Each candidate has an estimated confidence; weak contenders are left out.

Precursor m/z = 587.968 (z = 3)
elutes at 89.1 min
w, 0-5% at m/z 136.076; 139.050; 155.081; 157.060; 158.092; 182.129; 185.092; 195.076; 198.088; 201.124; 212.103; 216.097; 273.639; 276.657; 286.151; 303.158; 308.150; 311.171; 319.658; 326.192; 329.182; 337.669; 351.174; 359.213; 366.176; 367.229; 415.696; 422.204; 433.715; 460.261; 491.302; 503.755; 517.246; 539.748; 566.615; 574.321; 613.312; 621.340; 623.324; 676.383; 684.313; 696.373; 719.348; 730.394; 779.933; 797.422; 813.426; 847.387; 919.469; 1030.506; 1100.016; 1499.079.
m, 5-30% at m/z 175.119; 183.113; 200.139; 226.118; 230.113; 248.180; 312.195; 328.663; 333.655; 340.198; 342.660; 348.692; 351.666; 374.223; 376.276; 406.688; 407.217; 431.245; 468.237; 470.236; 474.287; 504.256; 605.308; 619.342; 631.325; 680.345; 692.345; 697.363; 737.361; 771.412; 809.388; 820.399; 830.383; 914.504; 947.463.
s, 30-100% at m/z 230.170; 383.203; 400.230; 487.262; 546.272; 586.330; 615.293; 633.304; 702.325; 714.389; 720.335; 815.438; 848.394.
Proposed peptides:
1) (tmt)-GSGDSSQVTQVSPQR 0.99
Modifications: a TMT 6/10/11-plex tag on the N-terminus
Chemical formula: C68[13C]4H121N22[15N]O28
Cleavages seen: 12 of 14
Protein: Integrin beta-3 (ITGB3, P05106)
Residues: 99-113
Species: Homo sapiens
Residues whose order the peaks leave open: G1-S2, P13-Q14
Identified fragments:
| m/z | ion |
|---|---|
| 546.272 | b(4) |
| 848.394 | b(7) |
| 487.262 | y(4) |
| 815.438 | y(7) |
| 586.330 | y(5) |
| 633.304 | b(5) |
| 720.335 | b(6) |
| 714.389 | y(6) |
| 383.203 | y(3)-NH3 |
| 615.293 | b(5)-H2O |
| 230.170 | whole tag |
| 400.230 | y(3) |
| 702.325 | b(6)-H2O |
| 175.119 | y(1) |
| 431.245 | b(3) |
| 820.399 | a(7) |
| 914.504 | y(8) |
| 692.345 | a(6) |
| 230.113 | internal TQ |
| 226.118 | internal PQ |
| 183.113 | internal VT-H2O |
| 374.223 | b(2) |
| 470.236 | y(4)-NH3 |
| 697.363 | y(6)-NH3 |
| 830.383 | b(7)-H2O |
| 947.463 | b(8) |
| 348.692 | y(6)-H2O 2+ |
| 605.308 | a(5) |
| 311.171 | internal QVT-H2O |
| 158.092 | y(1)-NH3 |
| 286.151 | y(2)-NH3 |
| 198.088 | internal SQ-H2O |
| 1030.506 | b(9)-H2O |
| 216.097 | internal SQ |
| 797.422 | y(7)-H2O |
| 919.469 | a(8) |
| 329.182 | internal QVT |
| 696.373 | y(6)-H2O |
| 185.092 | internal SP |
| 201.124 | internal VT |
| 212.103 | internal TQ-H2O |

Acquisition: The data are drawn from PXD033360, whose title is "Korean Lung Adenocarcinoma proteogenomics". Taxonomy: Homo sapiens. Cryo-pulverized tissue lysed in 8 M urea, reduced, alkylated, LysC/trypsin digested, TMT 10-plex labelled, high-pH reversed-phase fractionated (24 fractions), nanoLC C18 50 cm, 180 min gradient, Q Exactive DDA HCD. Sample conditions: material: lung tissue; clinical group: never-smoker lung adenocarcinoma without EGFR or ALK alteration; extract: tryptic peptides, high-pH reversed-phase fraction, global proteome; fraction: 15. The proteins were cleaved with trypsin. The spectra come from Q Exactive, and fragmentation was by HCD.